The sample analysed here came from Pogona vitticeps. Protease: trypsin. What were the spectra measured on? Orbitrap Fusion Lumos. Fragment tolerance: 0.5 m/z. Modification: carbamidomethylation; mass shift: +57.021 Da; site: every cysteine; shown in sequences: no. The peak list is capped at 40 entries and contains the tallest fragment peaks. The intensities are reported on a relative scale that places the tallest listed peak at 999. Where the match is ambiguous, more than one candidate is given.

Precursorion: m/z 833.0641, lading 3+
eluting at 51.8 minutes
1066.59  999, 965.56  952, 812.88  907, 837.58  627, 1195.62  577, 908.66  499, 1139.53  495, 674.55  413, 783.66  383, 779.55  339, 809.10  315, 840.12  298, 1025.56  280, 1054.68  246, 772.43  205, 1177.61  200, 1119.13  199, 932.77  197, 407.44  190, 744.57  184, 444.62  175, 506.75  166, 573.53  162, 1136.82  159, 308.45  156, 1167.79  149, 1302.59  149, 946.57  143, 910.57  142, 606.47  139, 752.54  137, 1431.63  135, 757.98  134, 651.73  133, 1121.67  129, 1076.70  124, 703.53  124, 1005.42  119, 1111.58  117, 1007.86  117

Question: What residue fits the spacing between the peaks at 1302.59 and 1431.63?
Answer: Gap of 129.04 observed, consistent with residue mass 129.04 for glutamate (E).

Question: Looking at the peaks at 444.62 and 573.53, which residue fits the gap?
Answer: A difference of 128.91 is observed; it matches glutamate (E), residue mass 129.04.

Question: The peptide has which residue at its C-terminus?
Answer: R, arginine.

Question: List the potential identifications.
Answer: {"VAHVVSGEMDNYETGAYTEGVLR": "secure"}

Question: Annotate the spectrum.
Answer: [(444.62, "y4"), (573.53, "y5"), (674.55, "y6"), (837.58, "y7"), (908.66, "y8"), (965.56, "y9"), (1066.59, "y10"), (1195.62, "y11"), (308.45, "b3"), (407.44, "b4"), (779.55, "b8"), (910.57, "b9"), (1025.56, "b10"), (1139.53, "b11"), (1302.59, "b12"), (1431.63, "b13"), (1121.67, "b11-H2O"), (757.98, "b14-H2O++")]

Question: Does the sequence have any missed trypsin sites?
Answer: No.

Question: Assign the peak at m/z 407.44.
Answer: The peak at m/z 407.44 is assigned to b4, which represents the first 4 residues (VAHV), charge 1+.

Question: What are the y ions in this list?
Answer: y4, y5, y6, y7, y8, y9, y10 and y11.